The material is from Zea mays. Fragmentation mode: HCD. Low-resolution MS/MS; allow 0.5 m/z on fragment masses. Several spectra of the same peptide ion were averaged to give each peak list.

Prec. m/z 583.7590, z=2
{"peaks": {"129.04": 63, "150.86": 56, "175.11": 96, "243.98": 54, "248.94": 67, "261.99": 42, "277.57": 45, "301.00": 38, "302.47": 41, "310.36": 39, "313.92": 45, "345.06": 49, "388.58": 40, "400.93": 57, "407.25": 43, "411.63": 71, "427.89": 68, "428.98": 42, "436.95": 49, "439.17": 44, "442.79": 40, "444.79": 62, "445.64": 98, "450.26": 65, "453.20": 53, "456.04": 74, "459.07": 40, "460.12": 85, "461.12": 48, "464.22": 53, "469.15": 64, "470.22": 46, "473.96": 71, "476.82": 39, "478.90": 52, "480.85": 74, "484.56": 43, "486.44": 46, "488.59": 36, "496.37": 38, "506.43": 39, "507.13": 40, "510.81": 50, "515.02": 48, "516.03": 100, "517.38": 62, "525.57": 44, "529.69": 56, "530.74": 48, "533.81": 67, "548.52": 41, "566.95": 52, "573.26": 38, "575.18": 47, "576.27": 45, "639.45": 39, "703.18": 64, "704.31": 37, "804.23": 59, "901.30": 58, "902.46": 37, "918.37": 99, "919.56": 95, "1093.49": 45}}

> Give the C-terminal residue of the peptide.
R, arginine.

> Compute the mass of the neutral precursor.
In daltons, 1165.503, from (m/z − 1.00728) × 2.

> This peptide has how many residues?
Peptide length = 10 residues.

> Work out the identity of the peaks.
y1 +R = 175.11 | y3 +AV = 345.06 | y4 +D = 460.12 | y5 +D = 575.18 | y6 +Q = 703.18 | y7 +T = 804.23 | y8 +N = 918.37 | b2 +TM(ox) = 248.94 | y6+i = 704.31

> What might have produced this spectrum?
TM(ox)NTQDDAVR
ID confidence: confident, 99%
Lower-ranked matches: none in contention

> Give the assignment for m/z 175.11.
m/z 175.11 is due to y1, that is, the last residue (R), charge 1+.

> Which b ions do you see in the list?
b2.

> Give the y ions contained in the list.
y1, y3, y4, y5, y6, y7 and y8.